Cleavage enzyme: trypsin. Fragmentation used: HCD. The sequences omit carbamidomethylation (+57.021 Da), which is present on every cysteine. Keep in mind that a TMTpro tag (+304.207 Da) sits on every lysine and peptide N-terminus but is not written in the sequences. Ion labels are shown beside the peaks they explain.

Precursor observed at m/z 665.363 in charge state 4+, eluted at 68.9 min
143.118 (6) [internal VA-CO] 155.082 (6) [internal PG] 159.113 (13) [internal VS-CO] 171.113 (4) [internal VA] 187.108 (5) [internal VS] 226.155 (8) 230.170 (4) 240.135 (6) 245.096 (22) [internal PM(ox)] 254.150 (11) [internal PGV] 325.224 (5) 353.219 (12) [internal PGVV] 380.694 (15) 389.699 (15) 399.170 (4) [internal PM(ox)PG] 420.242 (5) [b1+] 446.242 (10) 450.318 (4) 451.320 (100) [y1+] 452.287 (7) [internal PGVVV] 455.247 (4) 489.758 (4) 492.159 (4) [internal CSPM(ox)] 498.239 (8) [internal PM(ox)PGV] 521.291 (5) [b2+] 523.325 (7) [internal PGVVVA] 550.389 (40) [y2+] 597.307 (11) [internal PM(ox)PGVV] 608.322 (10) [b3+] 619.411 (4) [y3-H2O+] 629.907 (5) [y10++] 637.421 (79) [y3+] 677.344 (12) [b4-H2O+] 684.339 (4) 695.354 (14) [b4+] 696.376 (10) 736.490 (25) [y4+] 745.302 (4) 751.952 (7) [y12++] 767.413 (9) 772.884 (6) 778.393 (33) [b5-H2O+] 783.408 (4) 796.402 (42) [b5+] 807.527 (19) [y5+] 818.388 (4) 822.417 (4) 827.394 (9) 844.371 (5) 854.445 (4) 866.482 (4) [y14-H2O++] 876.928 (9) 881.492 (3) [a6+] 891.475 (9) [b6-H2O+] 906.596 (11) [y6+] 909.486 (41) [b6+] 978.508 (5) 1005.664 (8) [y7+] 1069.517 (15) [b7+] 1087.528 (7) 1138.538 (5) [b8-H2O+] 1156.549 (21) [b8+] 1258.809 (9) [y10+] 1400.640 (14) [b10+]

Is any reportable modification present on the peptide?
Yes. To be listed: oxidation on M10.

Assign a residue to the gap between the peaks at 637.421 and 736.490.
The gap comes to 99.069. The residue that fits is valine (V), residue mass 99.068.

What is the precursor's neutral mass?
2657.423 Da, the result of (m/z minus 1.00728) times 4.

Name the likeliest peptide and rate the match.
DTSSTLCSPM(ox)PGVVVAVSVK
Match confidence: probable
Alternatives: DTSSTLCSP(ox)MPGVVVAVSVK, outside chance

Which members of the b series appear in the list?
b1, b2, b3, b4, b5, b6, b7, b8 and b10.

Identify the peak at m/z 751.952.
Ion: y12++. m/z: 751.952. Corresponds to the last 12 residues (PMPGVVVAVSVK), charge 2+.

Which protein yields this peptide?
Propionyl-CoA carboxylase alpha chain, mitochondrial (Pcca, Q91ZA3), residues 653 to 672.

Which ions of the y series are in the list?
y1, y2, y3, y4, y5, y6, y7, y10 and y12.